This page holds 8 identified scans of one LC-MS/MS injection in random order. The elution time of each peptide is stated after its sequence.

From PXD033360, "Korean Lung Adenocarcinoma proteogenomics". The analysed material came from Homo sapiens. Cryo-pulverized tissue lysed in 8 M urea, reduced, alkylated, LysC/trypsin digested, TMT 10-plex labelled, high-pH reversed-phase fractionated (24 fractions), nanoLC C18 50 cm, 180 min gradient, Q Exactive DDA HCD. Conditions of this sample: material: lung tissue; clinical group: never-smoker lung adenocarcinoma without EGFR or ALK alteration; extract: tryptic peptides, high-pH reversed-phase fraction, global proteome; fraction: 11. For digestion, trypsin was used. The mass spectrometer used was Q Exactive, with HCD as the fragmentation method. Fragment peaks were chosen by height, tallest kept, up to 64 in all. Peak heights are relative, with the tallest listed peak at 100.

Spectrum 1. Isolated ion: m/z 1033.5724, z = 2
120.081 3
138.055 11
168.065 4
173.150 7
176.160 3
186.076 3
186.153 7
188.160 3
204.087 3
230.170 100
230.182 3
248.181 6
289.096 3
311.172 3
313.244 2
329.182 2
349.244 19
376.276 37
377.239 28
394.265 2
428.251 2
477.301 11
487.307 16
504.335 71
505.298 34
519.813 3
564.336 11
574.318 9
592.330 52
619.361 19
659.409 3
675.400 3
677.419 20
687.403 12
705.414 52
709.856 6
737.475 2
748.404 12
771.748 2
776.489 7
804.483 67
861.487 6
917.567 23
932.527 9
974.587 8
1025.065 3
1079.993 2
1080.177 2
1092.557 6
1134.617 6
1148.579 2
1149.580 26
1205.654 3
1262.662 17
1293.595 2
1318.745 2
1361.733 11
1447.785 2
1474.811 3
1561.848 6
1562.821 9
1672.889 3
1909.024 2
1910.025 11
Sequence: [TMT6plex]-FQSIVIGC[Carbamidomethyl]ALEDQK[TMT6plex]
Certainty: 99%
Fragment annotation:
120.081 3 imm. F
138.055 11 unknown
168.065 4 unknown
173.150 7 unknown
176.160 3 unknown
186.076 3 unknown
186.153 7 unknown
188.160 3 unknown
204.087 3 unknown
230.170 100 cleaved tag
230.182 3 unknown
248.181 6 unknown
289.096 3 int GC[Carbamidomethyl]A
311.172 3 int QSI-H2O
313.244 2 unknown
329.182 2 int QSI
349.244 19 a1
376.276 37 y1
377.239 28 b1
394.265 2 unknown
428.251 2 int QSIV
477.301 11 a2
487.307 16 y2-NH3
504.335 71 y2
505.298 34 b2
519.813 3 unknown
564.336 11 a3
574.318 9 b3-H2O
592.330 52 b3
619.361 19 y3
659.409 3 unknown
675.400 3 unknown
677.419 20 a4
687.403 12 b4-H2O
705.414 52 b4
709.856 6 unknown
737.475 2 unknown
748.404 12 y4
771.748 2 unknown
776.489 7 a5
804.483 67 b5
861.487 6 y5
917.567 23 b6
932.527 9 y6
974.587 8 b7
1025.065 3 parent-NH3++
1079.993 2 unknown
1080.177 2 unknown
1092.557 6 y7
1134.617 6 b8
1148.579 2 unknown
1149.580 26 y8
1205.654 3 b9
1262.662 17 y9
1293.595 2 unknown
1318.745 2 b10
1361.733 11 y10
1447.785 2 b11
1474.811 3 y11
1561.848 6 y12
1562.821 9 b12
1672.889 3 unknown
1909.024 2 unknown
1910.025 11 unknown
Retention time: 163.1 min

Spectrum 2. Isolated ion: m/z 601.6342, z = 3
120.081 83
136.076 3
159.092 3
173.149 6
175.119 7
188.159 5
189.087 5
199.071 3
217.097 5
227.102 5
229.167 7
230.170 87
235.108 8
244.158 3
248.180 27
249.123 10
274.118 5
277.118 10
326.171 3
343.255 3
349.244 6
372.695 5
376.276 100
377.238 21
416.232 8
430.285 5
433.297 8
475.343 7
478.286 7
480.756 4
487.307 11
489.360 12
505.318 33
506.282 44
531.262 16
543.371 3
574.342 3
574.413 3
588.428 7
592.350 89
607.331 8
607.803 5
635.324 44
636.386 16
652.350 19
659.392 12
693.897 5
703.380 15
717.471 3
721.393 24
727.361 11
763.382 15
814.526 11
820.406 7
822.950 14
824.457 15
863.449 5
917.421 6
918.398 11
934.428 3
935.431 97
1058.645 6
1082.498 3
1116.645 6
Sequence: [TMT6plex]-FEEQGDFESEK[TMT6plex]
Certainty: 99%
Fragment annotation:
120.081 83 imm. F
136.076 3 unknown
159.092 3 unknown
173.149 6 unknown
175.119 7 unknown
188.159 5 unknown
189.087 5 unknown
199.071 3 unknown
217.097 5 unknown
227.102 5 unknown
229.167 7 unknown
230.170 87 cleaved tag
235.108 8 unknown
244.158 3 y2-H2O++
248.180 27 unknown
249.123 10 int FE-CO
274.118 5 unknown
277.118 10 int FE
326.171 3 unknown
343.255 3 unknown
349.244 6 a1
372.695 5 unknown
376.276 100 y1
377.238 21 b1
416.232 8 unknown
430.285 5 unknown
433.297 8 unknown
475.343 7 unknown
478.286 7 a2
480.756 4 unknown
487.307 11 y2-H2O
489.360 12 unknown
505.318 33 y2
506.282 44 b2
531.262 16 unknown
543.371 3 unknown
574.342 3 y3-H2O
574.413 3 unknown
588.428 7 unknown
592.350 89 y3
607.331 8 a3
607.803 5 unknown
635.324 44 b3
636.386 16 unknown
652.350 19 unknown
659.392 12 unknown
693.897 5 unknown
703.380 15 y4-H2O
717.471 3 unknown
721.393 24 y4
727.361 11 unknown
763.382 15 b4
814.526 11 unknown
820.406 7 b5
822.950 14 unknown
824.457 15 unknown
863.449 5 unknown
917.421 6 b6-H2O
918.398 11 b6-NH3
934.428 3 unknown
935.431 97 b6
1058.645 6 unknown
1082.498 3 b7
1116.645 6 unknown
Retention time: 133.3 min

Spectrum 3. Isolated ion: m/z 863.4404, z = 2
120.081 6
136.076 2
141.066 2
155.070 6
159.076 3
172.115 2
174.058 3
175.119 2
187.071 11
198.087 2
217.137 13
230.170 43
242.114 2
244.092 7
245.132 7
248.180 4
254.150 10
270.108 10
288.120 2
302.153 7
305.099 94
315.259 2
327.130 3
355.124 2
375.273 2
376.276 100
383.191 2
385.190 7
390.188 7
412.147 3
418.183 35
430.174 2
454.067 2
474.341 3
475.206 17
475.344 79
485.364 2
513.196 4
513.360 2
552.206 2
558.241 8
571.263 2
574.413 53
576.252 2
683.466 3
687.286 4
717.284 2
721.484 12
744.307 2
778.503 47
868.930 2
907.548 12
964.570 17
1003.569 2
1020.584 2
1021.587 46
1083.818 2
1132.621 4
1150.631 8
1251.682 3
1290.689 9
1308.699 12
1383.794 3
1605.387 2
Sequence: [Acetyl]-MMLGTEGGEGFVVK[TMT6plex]
Certainty: 99%
Fragment annotation:
120.081 6 imm. F
136.076 2 unknown
141.066 2 int GT-H2O
155.070 6 unknown
159.076 3 int GT
172.115 2 unknown
174.058 3 b1
175.119 2 unknown
187.071 11 int EG
198.087 2 unknown
217.137 13 int ML-CO
230.170 43 cleaved tag
242.114 2 unknown
244.092 7 int EGG
245.132 7 int ML
248.180 4 unknown
254.150 10 unknown
270.108 10 int GTE-H2O
288.120 2 int GTE
302.153 7 int MLG
305.099 94 b2
315.259 2 unknown
327.130 3 unknown
355.124 2 unknown
375.273 2 unknown
376.276 100 y1
383.191 2 unknown
385.190 7 unknown
390.188 7 a3
412.147 3 unknown
418.183 35 b3
430.174 2 unknown
454.067 2 unknown
474.341 3 unknown
475.206 17 b4
475.344 79 y2
485.364 2 unknown
513.196 4 unknown
513.360 2 unknown
552.206 2 unknown
558.241 8 b5-H2O
571.263 2 unknown
574.413 53 y3
576.252 2 b5
683.466 3 unknown
687.286 4 b6-H2O
717.284 2 unknown
721.484 12 y4
744.307 2 b7-H2O
778.503 47 y5
868.930 2 unknown
907.548 12 y6
964.570 17 y7
1003.569 2 y8-H2O
1020.584 2 unknown
1021.587 46 y8
1083.818 2 unknown
1132.621 4 y9-H2O
1150.631 8 y9
1251.682 3 y10
1290.689 9 y11-H2O
1308.699 12 y11
1383.794 3 unknown
1605.387 2 unknown
Retention time: 175.8 min

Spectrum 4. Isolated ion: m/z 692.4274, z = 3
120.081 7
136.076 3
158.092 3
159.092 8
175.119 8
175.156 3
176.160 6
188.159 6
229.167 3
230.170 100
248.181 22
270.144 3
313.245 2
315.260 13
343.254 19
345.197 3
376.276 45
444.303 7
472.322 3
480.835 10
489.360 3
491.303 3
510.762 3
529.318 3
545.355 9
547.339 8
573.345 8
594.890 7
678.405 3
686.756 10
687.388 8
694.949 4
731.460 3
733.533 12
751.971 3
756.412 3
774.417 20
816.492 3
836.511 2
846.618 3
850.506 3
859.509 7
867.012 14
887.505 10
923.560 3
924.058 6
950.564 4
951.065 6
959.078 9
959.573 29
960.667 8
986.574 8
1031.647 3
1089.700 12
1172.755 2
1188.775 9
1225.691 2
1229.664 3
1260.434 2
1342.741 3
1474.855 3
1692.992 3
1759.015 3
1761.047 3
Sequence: [TMT6plex]-ITENSIVENLK[TMT6plex]K[TMT6plex]
Certainty: 99%
Fragment annotation:
120.081 7 unknown
136.076 3 unknown
158.092 3 unknown
159.092 8 unknown
175.119 8 unknown
175.156 3 unknown
176.160 6 unknown
188.159 6 unknown
229.167 3 unknown
230.170 100 cleaved tag
248.181 22 unknown
270.144 3 unknown
313.245 2 unknown
315.260 13 a1
343.254 19 b1
345.197 3 unknown
376.276 45 y1
444.303 7 b2
472.322 3 y4-NH3++
480.835 10 y4++
489.360 3 unknown
491.303 3 unknown
510.762 3 unknown
529.318 3 unknown
545.355 9 y5++
547.339 8 unknown
573.345 8 b3
594.890 7 y6++
678.405 3 unknown
686.756 10 parent-NH3+++
687.388 8 b4
694.949 4 y8++
731.460 3 unknown
733.533 12 y2
751.971 3 y9++
756.412 3 b5-H2O
774.417 20 b5
816.492 3 y10++
836.511 2 unknown
846.618 3 y3
850.506 3 b11++
859.509 7 a6
867.012 14 y11++
887.505 10 b6
923.560 3 unknown
924.058 6 unknown
950.564 4 unknown
951.065 6 unknown
959.078 9 unknown
959.573 29 unknown
960.667 8 y4
986.574 8 b7
1031.647 3 unknown
1089.700 12 y5
1172.755 2 unknown
1188.775 9 y6
1225.691 2 unknown
1229.664 3 b9
1260.434 2 unknown
1342.741 3 b10
1474.855 3 unknown
1692.992 3 unknown
1759.015 3 unknown
1761.047 3 unknown
Retention time: 145.6 min

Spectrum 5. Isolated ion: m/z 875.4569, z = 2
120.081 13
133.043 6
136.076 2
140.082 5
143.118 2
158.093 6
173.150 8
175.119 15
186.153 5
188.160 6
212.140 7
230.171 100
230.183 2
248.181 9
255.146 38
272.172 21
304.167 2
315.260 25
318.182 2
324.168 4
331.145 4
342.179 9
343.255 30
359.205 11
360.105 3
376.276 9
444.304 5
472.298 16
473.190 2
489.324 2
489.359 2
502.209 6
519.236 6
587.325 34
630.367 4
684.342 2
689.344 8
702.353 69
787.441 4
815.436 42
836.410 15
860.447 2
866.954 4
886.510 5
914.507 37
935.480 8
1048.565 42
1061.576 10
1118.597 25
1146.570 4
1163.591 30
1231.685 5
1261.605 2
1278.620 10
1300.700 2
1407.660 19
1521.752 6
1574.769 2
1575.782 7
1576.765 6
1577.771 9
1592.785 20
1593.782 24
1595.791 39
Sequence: [TMT6plex]-IEDDLVFGIC[Carbamidomethyl]SPR
Certainty: 99%
Fragment annotation:
120.081 13 imm. F
133.043 6 imm. C(cam)
136.076 2 unknown
140.082 5 unknown
143.118 2 unknown
158.093 6 y1-NH3
173.150 8 unknown
175.119 15 y1
186.153 5 unknown
188.160 6 unknown
212.140 7 unknown
230.171 100 cleaved tag
230.183 2 unknown
248.181 9 unknown
255.146 38 y2-NH3
272.172 21 y2
304.167 2 int VFG
315.260 25 a1
318.182 2 int FGI
324.168 4 unknown
331.145 4 int GIC[Carbamidomethyl]
342.179 9 y3-NH3
343.255 30 b1
359.205 11 y3
360.105 3 int EDD
376.276 9 unknown
444.304 5 a2
472.298 16 b2
473.190 2 int EDDL
489.324 2 unknown
489.359 2 unknown
502.209 6 y4-NH3
519.236 6 y4
587.325 34 b3
630.367 4 unknown
684.342 2 b4-H2O
689.344 8 y6
702.353 69 b4
787.441 4 a5
815.436 42 b5
836.410 15 y7
860.447 2 unknown
866.954 4 unknown
886.510 5 a6
914.507 37 b6
935.480 8 y8
1048.565 42 y9
1061.576 10 b7
1118.597 25 b8
1146.570 4 y10-NH3
1163.591 30 y10
1231.685 5 b9
1261.605 2 unknown
1278.620 10 y11
1300.700 2 unknown
1407.660 19 y12
1521.752 6 unknown
1574.769 2 unknown
1575.782 7 unknown
1576.765 6 unknown
1577.771 9 unknown
1592.785 20 unknown
1593.782 24 unknown
1595.791 39 unknown
Retention time: 166.0 min

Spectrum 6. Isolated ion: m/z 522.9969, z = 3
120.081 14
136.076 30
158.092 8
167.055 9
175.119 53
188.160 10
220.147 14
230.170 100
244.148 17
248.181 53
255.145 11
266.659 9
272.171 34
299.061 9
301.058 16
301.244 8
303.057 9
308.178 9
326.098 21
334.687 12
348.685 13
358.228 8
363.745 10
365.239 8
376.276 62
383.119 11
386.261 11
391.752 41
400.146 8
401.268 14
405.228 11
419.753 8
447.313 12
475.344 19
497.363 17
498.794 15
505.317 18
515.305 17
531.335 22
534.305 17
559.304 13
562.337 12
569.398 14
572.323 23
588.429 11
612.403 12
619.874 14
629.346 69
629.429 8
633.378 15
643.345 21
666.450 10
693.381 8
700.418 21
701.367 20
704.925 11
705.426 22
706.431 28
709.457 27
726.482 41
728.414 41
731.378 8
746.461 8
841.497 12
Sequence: [TMT6plex]-VGENVLPPK[TMT6plex]R
Certainty: 99%
Fragment annotation:
120.081 14 unknown
136.076 30 unknown
158.092 8 y1-NH3
167.055 9 unknown
175.119 53 y1
188.160 10 unknown
220.147 14 unknown
230.170 100 cleaved tag
244.148 17 unknown
248.181 53 unknown
255.145 11 unknown
266.659 9 unknown
272.171 34 unknown
299.061 9 unknown
301.058 16 unknown
301.244 8 a1
303.057 9 unknown
308.178 9 unknown
326.098 21 unknown
334.687 12 unknown
348.685 13 unknown
358.228 8 unknown
363.745 10 y4++
365.239 8 unknown
376.276 62 unknown
383.119 11 unknown
386.261 11 b2
391.752 41 unknown
400.146 8 unknown
401.268 14 unknown
405.228 11 unknown
419.753 8 unknown
447.313 12 unknown
475.344 19 unknown
497.363 17 unknown
498.794 15 unknown
505.317 18 unknown
515.305 17 b3
531.335 22 unknown
534.305 17 unknown
559.304 13 unknown
562.337 12 unknown
569.398 14 unknown
572.323 23 unknown
588.429 11 unknown
612.403 12 y3-NH3
619.874 14 y9++
629.346 69 b4
629.429 8 y3
633.378 15 unknown
643.345 21 unknown
666.450 10 unknown
693.381 8 unknown
700.418 21 a5
701.367 20 unknown
704.925 11 unknown
705.426 22 unknown
706.431 28 unknown
709.457 27 y4-NH3
726.482 41 y4
728.414 41 b5
731.378 8 unknown
746.461 8 unknown
841.497 12 b6
Retention time: 111.9 min

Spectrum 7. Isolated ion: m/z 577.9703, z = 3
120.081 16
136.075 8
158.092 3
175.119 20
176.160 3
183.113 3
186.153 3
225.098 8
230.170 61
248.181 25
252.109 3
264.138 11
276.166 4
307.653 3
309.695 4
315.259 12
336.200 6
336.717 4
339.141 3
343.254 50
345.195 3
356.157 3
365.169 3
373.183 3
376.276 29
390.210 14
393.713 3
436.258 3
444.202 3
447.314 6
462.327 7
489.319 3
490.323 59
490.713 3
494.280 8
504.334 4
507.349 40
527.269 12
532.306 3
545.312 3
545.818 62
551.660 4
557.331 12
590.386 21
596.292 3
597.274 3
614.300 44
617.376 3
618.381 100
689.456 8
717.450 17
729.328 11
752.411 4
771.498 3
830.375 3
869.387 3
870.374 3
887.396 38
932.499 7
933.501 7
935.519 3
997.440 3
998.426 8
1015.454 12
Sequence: [TMT6plex]-LFQVQGTDSHNTR
Certainty: 99%
Fragment annotation:
120.081 16 imm. F
136.075 8 unknown
158.092 3 y1-NH3
175.119 20 y1
176.160 3 unknown
183.113 3 unknown
186.153 3 unknown
225.098 8 int SH
230.170 61 cleaved tag
248.181 25 unknown
252.109 3 int HN
264.138 11 y4++
276.166 4 y2
307.653 3 y5++
309.695 4 unknown
315.259 12 a1
336.200 6 unknown
336.717 4 unknown
339.141 3 int SHN
343.254 50 b1
345.195 3 unknown
356.157 3 unknown
365.169 3 y6++
373.183 3 y3-NH3
376.276 29 unknown
390.210 14 y3
393.713 3 unknown
436.258 3 unknown
444.202 3 y8++
447.314 6 unknown
462.327 7 a2
489.319 3 unknown
490.323 59 b2
490.713 3 unknown
494.280 8 unknown
504.334 4 unknown
507.349 40 unknown
527.269 12 y4
532.306 3 unknown
545.312 3 unknown
545.818 62 unknown
551.660 4 unknown
557.331 12 unknown
590.386 21 a3
596.292 3 y5-H2O
597.274 3 y5-NH3
614.300 44 y5
617.376 3 unknown
618.381 100 b3
689.456 8 a4
717.450 17 b4
729.328 11 y6
752.411 4 unknown
771.498 3 unknown
830.375 3 y7
869.387 3 y8-H2O
870.374 3 y8-NH3
887.396 38 y8
932.499 7 unknown
933.501 7 unknown
935.519 3 unknown
997.440 3 y9-H2O
998.426 8 y9-NH3
1015.454 12 y9
Retention time: 112.5 min

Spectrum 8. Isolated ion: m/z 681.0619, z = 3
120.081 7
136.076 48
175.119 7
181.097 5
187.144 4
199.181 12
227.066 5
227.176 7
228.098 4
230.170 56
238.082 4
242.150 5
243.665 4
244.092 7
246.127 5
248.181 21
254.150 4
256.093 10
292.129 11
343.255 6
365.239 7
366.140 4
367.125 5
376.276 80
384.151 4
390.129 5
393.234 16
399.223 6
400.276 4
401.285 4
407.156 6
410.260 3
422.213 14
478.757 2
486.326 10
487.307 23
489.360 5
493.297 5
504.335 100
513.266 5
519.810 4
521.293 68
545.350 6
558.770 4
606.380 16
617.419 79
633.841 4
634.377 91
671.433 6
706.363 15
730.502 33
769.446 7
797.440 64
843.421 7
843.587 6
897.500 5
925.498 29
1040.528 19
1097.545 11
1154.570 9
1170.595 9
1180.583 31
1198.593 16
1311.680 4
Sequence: [TMT6plex]-YQIYQDGTLLIQK[TMT6plex]
Certainty: 99%
Fragment annotation:
120.081 7 unknown
136.076 48 imm. Y
175.119 7 unknown
181.097 5 unknown
187.144 4 unknown
199.181 12 int LL-CO
227.066 5 unknown
227.176 7 int LL
228.098 4 unknown
230.170 56 cleaved tag
238.082 4 unknown
242.150 5 int QI
243.665 4 unknown
244.092 7 int QD
246.127 5 unknown
248.181 21 unknown
254.150 4 unknown
256.093 10 unknown
292.129 11 int YQ
343.255 6 unknown
365.239 7 a1
366.140 4 unknown
367.125 5 unknown
376.276 80 y1
384.151 4 unknown
390.129 5 unknown
393.234 16 b1
399.223 6 unknown
400.276 4 unknown
401.285 4 unknown
407.156 6 int YQD
410.260 3 unknown
422.213 14 unknown
478.757 2 unknown
486.326 10 y2-H2O
487.307 23 y2-NH3
489.360 5 unknown
493.297 5 a2
504.335 100 y2
513.266 5 unknown
519.810 4 unknown
521.293 68 b2
545.350 6 unknown
558.770 4 unknown
606.380 16 a3
617.419 79 y3
633.841 4 unknown
634.377 91 b3
671.433 6 unknown
706.363 15 unknown
730.502 33 y4
769.446 7 a4
797.440 64 b4
843.421 7 unknown
843.587 6 y5
897.500 5 a5
925.498 29 b5
1040.528 19 b6
1097.545 11 b7
1154.570 9 unknown
1170.595 9 a8
1180.583 31 b8-H2O
1198.593 16 b8
1311.680 4 b9
Retention time: 160.2 min